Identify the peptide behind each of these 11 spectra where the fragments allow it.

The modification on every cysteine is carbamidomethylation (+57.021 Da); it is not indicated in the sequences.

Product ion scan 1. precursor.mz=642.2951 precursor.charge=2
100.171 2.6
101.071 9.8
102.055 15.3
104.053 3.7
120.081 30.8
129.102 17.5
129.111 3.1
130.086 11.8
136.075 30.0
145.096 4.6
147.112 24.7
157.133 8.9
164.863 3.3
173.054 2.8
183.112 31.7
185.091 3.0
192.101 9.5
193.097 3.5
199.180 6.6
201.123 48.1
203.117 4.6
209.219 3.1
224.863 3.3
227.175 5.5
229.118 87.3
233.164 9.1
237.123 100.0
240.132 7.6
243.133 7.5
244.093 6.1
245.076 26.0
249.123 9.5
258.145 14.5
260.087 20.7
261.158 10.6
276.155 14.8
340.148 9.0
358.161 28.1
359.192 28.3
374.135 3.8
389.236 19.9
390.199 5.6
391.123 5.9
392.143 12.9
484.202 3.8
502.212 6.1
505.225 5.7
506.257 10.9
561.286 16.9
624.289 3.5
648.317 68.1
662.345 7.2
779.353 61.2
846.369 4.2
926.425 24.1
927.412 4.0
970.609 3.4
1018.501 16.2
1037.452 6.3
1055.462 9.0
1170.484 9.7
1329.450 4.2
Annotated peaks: none made
What it could be: not identified

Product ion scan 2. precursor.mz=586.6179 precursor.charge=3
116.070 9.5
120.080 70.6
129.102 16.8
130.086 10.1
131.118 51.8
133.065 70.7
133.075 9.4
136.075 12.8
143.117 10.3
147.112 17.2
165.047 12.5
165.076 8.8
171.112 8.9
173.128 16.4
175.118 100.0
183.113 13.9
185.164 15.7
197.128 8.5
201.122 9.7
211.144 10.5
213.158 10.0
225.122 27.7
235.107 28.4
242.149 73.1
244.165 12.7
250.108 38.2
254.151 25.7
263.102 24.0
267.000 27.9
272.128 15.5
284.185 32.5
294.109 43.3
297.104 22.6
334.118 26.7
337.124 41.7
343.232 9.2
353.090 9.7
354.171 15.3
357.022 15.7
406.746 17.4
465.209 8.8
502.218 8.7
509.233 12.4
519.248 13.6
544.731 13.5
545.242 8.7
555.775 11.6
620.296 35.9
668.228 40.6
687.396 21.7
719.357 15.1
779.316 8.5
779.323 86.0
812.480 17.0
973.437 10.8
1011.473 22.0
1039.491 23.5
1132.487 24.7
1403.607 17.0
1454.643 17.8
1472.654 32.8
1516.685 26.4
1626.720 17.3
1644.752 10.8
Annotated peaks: y1 175.118, b7 779.323, b2 242.149, F immonium 120.080, y5 620.296, b2-17 225.122, y13 1516.685, y9 1132.487, y14-18 1626.720, y12 1403.607, y6 719.357, y4 519.248, y14 1644.752, y4-17 502.218
What it could be:
1) IQLVGDDLFVTNTER with a calcium ion in place of two protons (+37.947 Da) (unlocalised) (90%)

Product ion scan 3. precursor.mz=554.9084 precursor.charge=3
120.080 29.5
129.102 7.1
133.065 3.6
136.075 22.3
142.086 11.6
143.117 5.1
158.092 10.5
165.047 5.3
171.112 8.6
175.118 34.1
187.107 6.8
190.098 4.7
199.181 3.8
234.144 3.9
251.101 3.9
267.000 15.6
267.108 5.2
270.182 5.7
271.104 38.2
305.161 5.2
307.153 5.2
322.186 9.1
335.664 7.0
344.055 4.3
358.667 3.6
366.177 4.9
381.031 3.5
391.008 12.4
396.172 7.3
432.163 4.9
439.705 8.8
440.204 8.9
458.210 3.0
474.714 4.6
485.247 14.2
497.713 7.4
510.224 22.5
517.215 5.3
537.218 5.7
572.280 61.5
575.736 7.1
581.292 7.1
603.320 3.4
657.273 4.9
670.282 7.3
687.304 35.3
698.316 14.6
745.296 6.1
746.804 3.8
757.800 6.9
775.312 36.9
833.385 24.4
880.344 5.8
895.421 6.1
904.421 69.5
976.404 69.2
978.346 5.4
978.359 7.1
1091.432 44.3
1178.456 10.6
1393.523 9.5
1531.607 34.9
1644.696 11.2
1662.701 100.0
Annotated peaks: precursor 1662.701, b9 976.404, y4 572.280, b10 1091.432, y13^2 775.312, y5 687.304, y13-18 1531.607, y1 175.118, F immonium 120.080, Y immonium 136.075, y3 485.247, b11 1178.456, y1-17 158.092, y11 1393.523, y2 322.186, b2 171.112, y5-17 670.282, b3 270.182, y13^3 517.215, y2-17 305.161, a2 143.117, internal SY 251.101, y12^2 746.804
What it could be:
1) IGVLYGGYDDSYFR + a calcium ion in place of two protons (+37.947 Da) (site open) (90%)

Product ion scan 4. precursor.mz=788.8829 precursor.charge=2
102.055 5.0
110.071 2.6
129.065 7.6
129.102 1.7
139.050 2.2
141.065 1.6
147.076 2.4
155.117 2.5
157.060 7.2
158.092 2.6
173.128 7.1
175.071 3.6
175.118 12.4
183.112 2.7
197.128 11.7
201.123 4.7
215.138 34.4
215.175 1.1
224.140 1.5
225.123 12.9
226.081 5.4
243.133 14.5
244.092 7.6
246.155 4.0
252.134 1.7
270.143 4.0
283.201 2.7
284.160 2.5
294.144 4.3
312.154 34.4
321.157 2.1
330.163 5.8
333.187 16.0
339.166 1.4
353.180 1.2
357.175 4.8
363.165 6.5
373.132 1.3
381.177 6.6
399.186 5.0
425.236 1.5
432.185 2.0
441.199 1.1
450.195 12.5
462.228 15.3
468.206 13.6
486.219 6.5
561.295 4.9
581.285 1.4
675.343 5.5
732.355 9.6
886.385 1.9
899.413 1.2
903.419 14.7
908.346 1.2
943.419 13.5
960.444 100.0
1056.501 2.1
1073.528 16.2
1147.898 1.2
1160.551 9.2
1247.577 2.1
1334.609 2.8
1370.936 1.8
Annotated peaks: y10 960.444, a2 215.138, y11 1073.528, y3 333.187, y4 462.228, y9 903.419, b2 243.133, y10-17 943.419, b2-18 225.123, y1 175.118, y7 732.355, y12 1160.551, internal SI-28 173.128, y6 675.343, a1 102.055, y5 561.295, b3 357.175, internal SI 201.123, y2 246.155, internal SI-18 183.112, y1-17 158.092, y11-17 1056.501, b3-18 339.166, b10 899.413
What it could be:
1) ELNGSIGNGGNVESAR with an M+3 precursor (99%)
Theoretical neutral mass: 1572.7492 Da

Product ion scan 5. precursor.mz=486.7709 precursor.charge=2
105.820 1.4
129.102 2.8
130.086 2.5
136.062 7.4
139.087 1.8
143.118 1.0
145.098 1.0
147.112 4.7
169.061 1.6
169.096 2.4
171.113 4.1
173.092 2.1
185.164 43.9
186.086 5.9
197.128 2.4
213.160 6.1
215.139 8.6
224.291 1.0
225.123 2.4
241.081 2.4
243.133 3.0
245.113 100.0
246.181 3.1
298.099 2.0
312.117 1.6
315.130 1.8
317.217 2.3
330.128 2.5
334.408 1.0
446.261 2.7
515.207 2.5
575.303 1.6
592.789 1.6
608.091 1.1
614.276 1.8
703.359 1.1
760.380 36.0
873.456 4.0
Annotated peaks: none made
What it could be: no peptide assigned

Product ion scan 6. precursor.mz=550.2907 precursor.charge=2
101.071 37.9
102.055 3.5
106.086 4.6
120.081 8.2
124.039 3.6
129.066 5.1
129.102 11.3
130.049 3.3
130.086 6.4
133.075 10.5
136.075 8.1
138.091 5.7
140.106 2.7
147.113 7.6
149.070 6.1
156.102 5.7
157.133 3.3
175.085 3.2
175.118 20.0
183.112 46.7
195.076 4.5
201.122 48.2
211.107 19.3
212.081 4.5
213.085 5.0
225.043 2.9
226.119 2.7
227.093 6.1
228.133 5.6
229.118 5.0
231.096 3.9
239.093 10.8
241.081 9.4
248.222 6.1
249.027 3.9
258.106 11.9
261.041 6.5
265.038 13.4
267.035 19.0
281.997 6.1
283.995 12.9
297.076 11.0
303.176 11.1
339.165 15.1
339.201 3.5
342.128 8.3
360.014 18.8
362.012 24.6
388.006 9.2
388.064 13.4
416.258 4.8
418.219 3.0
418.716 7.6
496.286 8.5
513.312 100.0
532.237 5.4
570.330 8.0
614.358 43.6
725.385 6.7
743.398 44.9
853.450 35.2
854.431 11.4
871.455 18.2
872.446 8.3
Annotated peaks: y4 513.312, a2 201.122, y6 743.398, y5 614.358, Q immonium 101.071, y7-18 853.450, y1 175.118, b2-18 211.107, y7 871.455, b3-18 339.165, internal QE 258.106, y7-17 854.431, y2 303.176, y4-17 496.286, y6-18 725.385, internal VQ 228.133, b2 229.118, internal ET-18 213.085, y3 416.258, internal ET 231.096, a1 102.055, internal PLQ 339.201
What it could be:
1) EVQETPLQR (99%)
Theoretical neutral mass: 1098.5669 Da | Termini: one end was not made by the enzyme

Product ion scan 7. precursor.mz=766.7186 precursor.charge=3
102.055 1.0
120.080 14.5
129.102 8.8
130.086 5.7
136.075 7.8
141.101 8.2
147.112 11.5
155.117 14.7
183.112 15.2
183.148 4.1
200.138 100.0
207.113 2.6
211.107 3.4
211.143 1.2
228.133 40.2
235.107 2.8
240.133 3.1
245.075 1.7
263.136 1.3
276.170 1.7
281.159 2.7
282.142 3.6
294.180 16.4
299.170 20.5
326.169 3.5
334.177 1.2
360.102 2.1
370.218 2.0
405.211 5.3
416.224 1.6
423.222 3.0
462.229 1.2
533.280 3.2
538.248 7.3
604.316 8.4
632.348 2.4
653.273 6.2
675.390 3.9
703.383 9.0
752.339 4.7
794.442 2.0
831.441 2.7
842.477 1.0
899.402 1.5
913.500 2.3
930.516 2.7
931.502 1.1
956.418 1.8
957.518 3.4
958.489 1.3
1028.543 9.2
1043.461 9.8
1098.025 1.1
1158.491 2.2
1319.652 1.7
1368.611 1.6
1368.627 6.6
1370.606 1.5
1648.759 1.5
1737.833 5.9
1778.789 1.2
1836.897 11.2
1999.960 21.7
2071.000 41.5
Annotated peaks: a2 200.138, y18 2071.000, b2 228.133, y17 1999.960, b3 299.170, y1 147.112, y1-18 129.102, Y immonium 136.075, y1-17 130.086, internal VAAY 405.211, b3-17 282.142, b2-17 211.107, b5 533.280, internal AY 235.107, b3-18 281.159, internal AY-28 207.113, b6 632.348, internal YV 263.136, internal AYV 334.177, E immonium 102.055
What it could be:
1) QVAAYVRRESIDGEQDAIQK with a sodium ion in place of a proton (+21.982 Da); the site is not settled (40%)

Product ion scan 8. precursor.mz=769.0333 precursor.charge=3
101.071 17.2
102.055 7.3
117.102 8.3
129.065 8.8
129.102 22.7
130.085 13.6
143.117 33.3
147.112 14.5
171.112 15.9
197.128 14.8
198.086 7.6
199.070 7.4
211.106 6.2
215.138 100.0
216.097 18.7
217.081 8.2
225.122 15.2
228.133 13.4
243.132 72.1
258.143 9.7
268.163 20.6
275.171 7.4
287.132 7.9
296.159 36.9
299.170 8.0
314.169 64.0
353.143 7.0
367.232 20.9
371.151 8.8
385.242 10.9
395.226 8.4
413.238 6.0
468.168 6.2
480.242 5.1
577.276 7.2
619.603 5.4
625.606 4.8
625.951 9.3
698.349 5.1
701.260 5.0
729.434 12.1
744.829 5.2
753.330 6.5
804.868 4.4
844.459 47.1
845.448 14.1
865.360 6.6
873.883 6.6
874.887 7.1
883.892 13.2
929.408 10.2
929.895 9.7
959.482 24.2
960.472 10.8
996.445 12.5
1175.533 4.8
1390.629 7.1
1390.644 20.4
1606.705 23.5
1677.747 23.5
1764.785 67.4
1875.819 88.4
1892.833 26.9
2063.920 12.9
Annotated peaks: a2 215.138, y17-17 1875.819, b2 243.132, y16 1764.785, b3 314.169, y7 844.459, b3-18 296.159, internal AV-28 143.117, y17 1892.833, y8 959.482, y15 1677.747, y14 1606.705, y1-18 129.102, y12 1390.644, internal QS 216.097, Q immonium 101.071, internal AV 171.112, b2-18 225.122, y1 147.112, y1-17 130.085, internal VQ 228.133, y18^2 996.445, y6 729.434, a4 385.242, y2-17 258.143, b4-18 395.226, internal TD 217.081, internal AVQ 299.170, internal QSA 287.132, internal QS-18 198.086, y2 275.171, internal TD-18 199.070, a1 102.055, y16-18^2 873.883, y13^2 753.330, b4 413.238, y13-17^2 744.829, y8^2 480.242, y10 1175.533
What it could be:
1) ELAVQSATDTNTDN(+0.98)DRANLQK (98%)
Theoretical neutral mass: 2304.0830 Da

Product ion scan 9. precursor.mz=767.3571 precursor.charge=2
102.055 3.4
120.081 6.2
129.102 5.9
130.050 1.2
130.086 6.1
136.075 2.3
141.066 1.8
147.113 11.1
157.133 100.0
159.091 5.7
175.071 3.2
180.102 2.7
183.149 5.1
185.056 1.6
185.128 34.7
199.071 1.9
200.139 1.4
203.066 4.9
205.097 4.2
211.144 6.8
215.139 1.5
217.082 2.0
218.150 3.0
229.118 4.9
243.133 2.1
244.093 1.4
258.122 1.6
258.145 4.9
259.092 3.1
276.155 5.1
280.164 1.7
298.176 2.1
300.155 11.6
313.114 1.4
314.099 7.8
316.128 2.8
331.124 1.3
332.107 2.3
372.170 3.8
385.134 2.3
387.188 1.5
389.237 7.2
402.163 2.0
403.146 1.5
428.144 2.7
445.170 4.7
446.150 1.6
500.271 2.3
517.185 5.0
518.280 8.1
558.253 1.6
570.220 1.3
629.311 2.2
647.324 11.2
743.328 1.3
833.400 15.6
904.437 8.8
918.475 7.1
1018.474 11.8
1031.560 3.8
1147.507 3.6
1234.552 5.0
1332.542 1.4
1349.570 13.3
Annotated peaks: none made
What it could be: unidentified

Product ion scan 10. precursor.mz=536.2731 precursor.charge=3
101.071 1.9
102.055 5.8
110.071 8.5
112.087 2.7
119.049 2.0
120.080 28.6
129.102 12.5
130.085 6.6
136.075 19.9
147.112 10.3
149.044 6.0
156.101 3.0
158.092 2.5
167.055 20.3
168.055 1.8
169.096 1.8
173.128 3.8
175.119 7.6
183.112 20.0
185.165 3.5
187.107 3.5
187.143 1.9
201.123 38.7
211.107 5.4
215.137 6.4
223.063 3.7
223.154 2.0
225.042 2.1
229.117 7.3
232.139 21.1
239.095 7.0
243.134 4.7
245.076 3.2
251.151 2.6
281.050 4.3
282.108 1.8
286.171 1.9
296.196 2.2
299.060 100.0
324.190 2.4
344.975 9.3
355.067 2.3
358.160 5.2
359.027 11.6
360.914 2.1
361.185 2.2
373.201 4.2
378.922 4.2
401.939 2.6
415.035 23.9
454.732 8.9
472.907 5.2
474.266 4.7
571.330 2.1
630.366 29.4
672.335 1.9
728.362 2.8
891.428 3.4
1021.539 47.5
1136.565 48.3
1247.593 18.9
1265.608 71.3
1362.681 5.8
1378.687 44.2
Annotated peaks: y10 1265.608, y9 1136.565, y8 1021.539, y11 1378.687, a2 201.123, y5 630.366, y2 232.139, Y immonium 136.075, y10-18 1247.593, y7^2 454.732, y1 175.119, b2 229.117, internal IE-28 215.137, a1 102.055, b2-18 211.107, internal IEN(+0.98) 358.160, y4 474.266, internal IE 243.134, y6^2 373.201, y7-17 891.428, internal EN(+0.98) 245.076, y6-17 728.362, R-17 immonium 112.087, y1-17 158.092, b3-18 324.190, y3 361.185
What it could be:
1) EVIEN(+0.98)LYDRIEGR (99%)
Theoretical neutral mass: 1605.7999 Da

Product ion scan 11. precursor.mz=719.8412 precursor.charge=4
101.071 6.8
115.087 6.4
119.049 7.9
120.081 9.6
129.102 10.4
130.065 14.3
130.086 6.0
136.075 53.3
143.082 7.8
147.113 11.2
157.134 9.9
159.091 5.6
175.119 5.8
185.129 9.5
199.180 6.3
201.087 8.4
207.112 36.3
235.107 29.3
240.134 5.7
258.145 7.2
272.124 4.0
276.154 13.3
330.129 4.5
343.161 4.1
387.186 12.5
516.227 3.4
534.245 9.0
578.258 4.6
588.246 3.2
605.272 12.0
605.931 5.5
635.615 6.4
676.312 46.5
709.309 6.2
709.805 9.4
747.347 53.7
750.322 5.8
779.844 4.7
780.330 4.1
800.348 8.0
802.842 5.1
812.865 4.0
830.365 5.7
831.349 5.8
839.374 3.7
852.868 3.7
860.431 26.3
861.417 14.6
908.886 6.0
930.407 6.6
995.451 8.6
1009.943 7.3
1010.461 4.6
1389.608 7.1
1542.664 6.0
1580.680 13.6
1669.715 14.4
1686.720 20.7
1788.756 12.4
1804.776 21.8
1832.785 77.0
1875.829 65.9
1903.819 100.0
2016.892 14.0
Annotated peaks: b16 1903.819, b15 1832.785, a16 1875.829, y7 747.347, Y immonium 136.075, y6 676.312, a2 207.112, b2 235.107, y8 860.431, a15 1804.776, b14-18 1686.720, y2-17^2 130.065, b17 2016.892, y2 276.154, y3-18 387.186, y5 605.272, y1 147.113, y1-18 129.102, internal AI-28 157.134, internal AI 185.129, internal AE 201.087, internal AA 143.082, y2-18 258.145, Q immonium 101.071, internal AA-28 115.087, y1-17 130.086, W immonium 159.091, internal AEE 330.129, internal AAAE 343.161, internal AAE 272.124, y4-18 516.227, y5-17 588.246
What it could be:
1) YAVGQYNINNLEWTQAILAAAEEEK plus a calcium ion in place of two protons (+37.947 Da), site not determined (40%)

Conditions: Proteins were proteolysed with trypsin. The mass spectrometer was Q Exactive. These are deconvoluted peaks, so an ion of higher charge, the precursor included, can appear at its 1+ m/z.